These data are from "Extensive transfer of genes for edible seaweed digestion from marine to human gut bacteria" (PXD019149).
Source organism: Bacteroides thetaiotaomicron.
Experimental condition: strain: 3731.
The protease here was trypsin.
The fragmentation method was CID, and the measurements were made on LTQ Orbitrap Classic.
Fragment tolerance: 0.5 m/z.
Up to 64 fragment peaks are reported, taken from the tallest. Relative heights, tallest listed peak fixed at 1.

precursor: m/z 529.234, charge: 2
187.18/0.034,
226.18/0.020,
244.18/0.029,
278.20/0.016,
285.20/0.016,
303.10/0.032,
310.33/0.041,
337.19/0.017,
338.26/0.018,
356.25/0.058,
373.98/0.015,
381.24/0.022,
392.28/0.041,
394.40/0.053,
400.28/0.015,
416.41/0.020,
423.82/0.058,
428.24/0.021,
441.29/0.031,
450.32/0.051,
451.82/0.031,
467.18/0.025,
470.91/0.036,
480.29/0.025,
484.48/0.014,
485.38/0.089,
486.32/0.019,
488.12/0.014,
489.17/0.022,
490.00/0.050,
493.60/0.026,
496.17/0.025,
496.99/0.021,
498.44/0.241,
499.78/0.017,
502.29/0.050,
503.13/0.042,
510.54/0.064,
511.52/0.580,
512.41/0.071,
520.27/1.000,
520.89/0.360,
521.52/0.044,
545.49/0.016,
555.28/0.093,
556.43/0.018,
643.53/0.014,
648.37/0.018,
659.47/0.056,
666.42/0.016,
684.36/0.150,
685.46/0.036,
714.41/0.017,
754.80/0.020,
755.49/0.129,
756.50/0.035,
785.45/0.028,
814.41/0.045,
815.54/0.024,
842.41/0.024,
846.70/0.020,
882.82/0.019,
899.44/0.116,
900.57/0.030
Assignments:
  278.20 y2
  392.28 y3
  555.28 y4
  684.36 y5
  755.49 y6
  842.41 y7
  899.44 y8
  450.32 y8++
  303.10 b4
  356.25 b5-H2O
  485.38 b6-H2O
  520.27 precursor-H2O++
  486.32 b6-H2O isotope
  556.43 y4 isotope
  685.46 y5 isotope
  756.50 y6 isotope
  900.57 y8 isotope
Rank 1: GTGSAEYNMK
Confidence: 99%
Lower-ranked matches: -
Modifications: none; Molecular formula: C43H68N12O17S; Calculated mass: 1056.4546 Da; Intensity explained: 44%; Backbone bonds with an ion: 7 of 9; Precursor neutral mass: 1056.453 Da